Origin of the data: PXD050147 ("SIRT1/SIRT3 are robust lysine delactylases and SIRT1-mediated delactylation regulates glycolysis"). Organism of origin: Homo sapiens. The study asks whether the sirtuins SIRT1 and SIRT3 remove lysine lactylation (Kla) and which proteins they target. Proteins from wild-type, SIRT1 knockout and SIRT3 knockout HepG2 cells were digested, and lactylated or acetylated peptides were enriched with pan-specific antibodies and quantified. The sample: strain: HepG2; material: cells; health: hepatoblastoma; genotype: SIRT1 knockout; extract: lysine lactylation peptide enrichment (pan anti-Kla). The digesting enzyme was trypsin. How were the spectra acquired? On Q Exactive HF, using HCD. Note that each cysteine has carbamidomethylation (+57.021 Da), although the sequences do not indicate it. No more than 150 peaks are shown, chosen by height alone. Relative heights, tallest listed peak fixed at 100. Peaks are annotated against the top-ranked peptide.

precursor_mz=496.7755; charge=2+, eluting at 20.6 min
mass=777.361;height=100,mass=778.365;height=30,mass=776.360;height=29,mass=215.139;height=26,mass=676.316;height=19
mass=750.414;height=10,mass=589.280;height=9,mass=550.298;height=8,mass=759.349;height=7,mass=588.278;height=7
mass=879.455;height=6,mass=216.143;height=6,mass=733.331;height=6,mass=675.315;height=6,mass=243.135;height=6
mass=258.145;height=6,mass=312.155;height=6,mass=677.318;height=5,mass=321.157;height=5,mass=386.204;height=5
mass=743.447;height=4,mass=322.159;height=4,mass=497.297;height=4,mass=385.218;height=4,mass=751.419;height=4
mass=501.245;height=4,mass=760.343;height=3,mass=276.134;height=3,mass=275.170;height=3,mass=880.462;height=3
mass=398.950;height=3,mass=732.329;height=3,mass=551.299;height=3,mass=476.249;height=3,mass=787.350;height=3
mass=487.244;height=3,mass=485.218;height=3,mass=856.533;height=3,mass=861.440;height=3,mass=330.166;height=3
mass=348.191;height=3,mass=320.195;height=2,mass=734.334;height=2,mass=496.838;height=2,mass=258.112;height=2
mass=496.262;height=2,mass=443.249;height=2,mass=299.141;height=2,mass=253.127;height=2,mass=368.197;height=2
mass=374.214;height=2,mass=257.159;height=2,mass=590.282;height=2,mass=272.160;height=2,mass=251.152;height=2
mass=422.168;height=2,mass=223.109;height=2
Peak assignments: 275.170 y2+ +QK | 550.298 y4+ +FQ | 750.414 y5+ +K[Lactyl] | 879.455 y6+ +E | 243.135 b2+ +LE | 443.249 b3+ +K[Lactyl] | 257.159 y2-H2O+ | 258.145 y2-NH3+ | 385.218 y3-H2O+ | 386.204 y3-NH3+ | 861.440 y6-H2O+ | 215.139 a2+ | 476.249 int K[Lactyl]FQ | 216.143 a2+ isotope | 551.299 y4+ isotope | 751.419 y5+ isotope | 880.462 y6+ isotope
Hits: {"LEK[Lactyl]FQQK": 0.90}
Formula: C45H73N11O14
Mass error: +2.6 ppm
Matched intensity: 25%
Bonds covered: 4 of 6
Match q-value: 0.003
Source protein: Valine--tRNA ligase (VARS1, P26640)
Location: 244-250
Organism: Homo sapiens
Neutral mass: 991.536 Da